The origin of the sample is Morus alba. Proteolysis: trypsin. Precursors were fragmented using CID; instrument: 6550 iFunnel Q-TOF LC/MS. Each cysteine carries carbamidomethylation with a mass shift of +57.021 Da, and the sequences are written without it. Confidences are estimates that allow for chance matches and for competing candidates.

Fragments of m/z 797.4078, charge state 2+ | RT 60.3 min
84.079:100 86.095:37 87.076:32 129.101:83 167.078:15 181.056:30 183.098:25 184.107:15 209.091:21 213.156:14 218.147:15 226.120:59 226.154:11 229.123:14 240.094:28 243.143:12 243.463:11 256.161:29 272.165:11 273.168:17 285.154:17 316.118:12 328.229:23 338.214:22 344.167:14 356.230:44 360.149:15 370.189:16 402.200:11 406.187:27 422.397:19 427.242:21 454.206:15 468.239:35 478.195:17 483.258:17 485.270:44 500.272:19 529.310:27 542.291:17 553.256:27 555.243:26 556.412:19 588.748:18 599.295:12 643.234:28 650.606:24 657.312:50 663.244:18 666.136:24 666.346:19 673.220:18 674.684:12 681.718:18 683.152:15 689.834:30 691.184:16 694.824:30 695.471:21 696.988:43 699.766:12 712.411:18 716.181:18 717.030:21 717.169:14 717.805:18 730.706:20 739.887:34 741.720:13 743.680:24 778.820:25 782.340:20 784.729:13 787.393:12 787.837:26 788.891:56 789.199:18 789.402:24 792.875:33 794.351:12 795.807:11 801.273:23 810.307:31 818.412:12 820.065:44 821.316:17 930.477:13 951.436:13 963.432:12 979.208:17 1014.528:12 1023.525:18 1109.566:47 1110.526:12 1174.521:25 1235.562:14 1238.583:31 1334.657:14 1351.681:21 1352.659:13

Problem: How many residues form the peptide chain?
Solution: A total of 15 residues.

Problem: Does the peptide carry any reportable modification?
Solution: Nope.

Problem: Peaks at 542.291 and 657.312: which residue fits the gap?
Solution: Delta = 115.021; match: aspartate (D) (residue mass 115.027).

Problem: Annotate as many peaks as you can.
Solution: 406.187 [y4], 553.256 [y5 +F], 666.346 [y6 +L], 1109.566 [y11], 1238.583 [y12 +E], 1351.681 [y13 +L], 243.143 [b2 +NK], 356.230 [b3 +L], 485.270 [b4 +E], 542.291 [b5 +G], 657.312 [b6 +D], 129.101 [y1-H2O], 1334.657 [y13-NH3], 226.120 [b2-NH3], 338.214 [b3-H2O], 468.239 [b4-NH3], 1023.525 [b10-H2O], 328.229 [a3], 788.891 [prec-NH3^2], 84.079 [imm(K-NH3)], 86.095 [imm(L/I)]

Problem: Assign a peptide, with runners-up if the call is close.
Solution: NKLEGDASLLFGSDK - 99%